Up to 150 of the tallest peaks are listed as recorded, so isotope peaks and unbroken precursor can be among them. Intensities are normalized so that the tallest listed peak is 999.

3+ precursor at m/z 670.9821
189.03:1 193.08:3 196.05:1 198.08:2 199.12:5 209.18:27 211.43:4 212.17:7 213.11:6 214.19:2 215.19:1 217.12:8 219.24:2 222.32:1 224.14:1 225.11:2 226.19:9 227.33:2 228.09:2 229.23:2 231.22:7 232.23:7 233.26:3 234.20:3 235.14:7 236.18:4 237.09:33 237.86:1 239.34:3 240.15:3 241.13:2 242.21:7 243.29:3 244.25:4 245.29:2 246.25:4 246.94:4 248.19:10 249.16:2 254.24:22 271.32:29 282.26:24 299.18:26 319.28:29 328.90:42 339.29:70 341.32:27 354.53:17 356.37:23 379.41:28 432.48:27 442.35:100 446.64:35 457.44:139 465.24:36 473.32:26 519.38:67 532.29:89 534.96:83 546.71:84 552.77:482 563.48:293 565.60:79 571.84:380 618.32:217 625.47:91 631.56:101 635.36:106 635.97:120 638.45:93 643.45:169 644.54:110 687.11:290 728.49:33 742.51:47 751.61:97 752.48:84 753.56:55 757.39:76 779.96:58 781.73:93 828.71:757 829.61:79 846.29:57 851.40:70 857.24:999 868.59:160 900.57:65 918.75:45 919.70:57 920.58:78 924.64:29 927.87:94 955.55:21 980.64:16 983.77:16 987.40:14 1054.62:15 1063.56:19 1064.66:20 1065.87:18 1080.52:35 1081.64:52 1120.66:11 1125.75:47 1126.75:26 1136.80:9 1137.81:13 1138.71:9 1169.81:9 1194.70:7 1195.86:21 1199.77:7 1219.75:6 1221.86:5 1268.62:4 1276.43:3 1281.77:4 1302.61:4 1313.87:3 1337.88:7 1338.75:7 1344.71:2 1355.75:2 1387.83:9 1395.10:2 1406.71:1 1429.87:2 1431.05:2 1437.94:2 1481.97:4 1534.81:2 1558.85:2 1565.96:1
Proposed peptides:
- (cam)-QIGPGESC(cam)PDGVTHSISGR: 65%
Observed mass: 2009.924 Da
Peak annotations:
* 271.32 = a2
* 282.26 = b2-NH3
* 299.18 = b2
* 319.28 = y3
* 328.90 = y6++
* 339.29 = b3-NH3
* 356.37 = b3
* 379.41 = y7++
* 457.44 = y9++
* 519.38 = y5
* 546.71 = y16-H2O+++
* 552.77 = y16+++
* 563.48 = y11++
* 571.84 = y17+++
* 638.45 = y6-H2O
* 643.45 = y12++
* 687.11 = y13++
* 742.51 = y14-H2O++
* 751.61 = y14++
* 757.39 = y7
* 779.96 = y15++
* 781.73 = b15-H2O++ or b15-NH3++
* 828.71 = y16++
* 857.24 = y17++
* 1080.52 = b10-H2O
* 1125.75 = y11
* 1126.75 = y11 13C

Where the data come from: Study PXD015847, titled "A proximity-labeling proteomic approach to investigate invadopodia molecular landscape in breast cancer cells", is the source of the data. Sample source (organism): Homo sapiens. The proteins had been digested by trypsin. These spectra were measured on LTQ Orbitrap Velos. Fragment m/z values are accurate only to about 0.5.